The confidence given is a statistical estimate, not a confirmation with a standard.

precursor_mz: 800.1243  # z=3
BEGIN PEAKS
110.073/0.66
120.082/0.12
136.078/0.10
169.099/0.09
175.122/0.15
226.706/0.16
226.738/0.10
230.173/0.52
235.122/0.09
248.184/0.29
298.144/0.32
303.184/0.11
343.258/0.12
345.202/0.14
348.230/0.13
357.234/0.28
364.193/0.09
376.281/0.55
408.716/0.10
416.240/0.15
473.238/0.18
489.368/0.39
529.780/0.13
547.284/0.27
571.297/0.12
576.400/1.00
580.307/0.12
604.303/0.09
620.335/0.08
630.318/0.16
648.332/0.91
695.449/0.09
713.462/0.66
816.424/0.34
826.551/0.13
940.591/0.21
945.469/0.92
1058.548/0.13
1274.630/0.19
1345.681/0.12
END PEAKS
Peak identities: 376.28 -> y1 | 489.37 -> y2 | 576.40 -> y3 | 713.46 -> y4 | 357.23 -> y4 2+ | 826.55 -> y5 | 940.59 -> y6 | 345.20 -> b1 | 416.24 -> b2 | 547.28 -> b3 | 648.33 -> b4 | 816.42 -> b6 | 945.47 -> b7 | 1058.55 -> b8 | 1274.63 -> b10 | 1345.68 -> b11 | 695.45 -> y4-H2O | 348.23 -> y4-H2O 2+ | 630.32 -> b4-H2O | 620.34 -> a4 | 169.10 -> internal-PA | 298.14 -> internal-PAE | 110.07 -> imm(H) | 230.17 -> intact tag
Leading candidate: [TMT6plex]-DAMTPAEITDALNLHSIK[TMT6plex], probability 99%
Chemical formula: C99[13C]8H178N24[15N]2O33S
Theoretical neutral mass: 2397.2979 Da
Explained intensity: 80%
Bond coverage: 15 of 17
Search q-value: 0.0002
Observed mass: 2397.351 Da
Residues whose order the peaks leave open: P5-A6, T9-D10

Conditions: Sample source (organism): Arabidopsis thaliana. The sample: material: whole seedlings. Proteins were proteolysed with trypsin. Mass spectrometer: Q Exactive. Fragmentation method: HCD.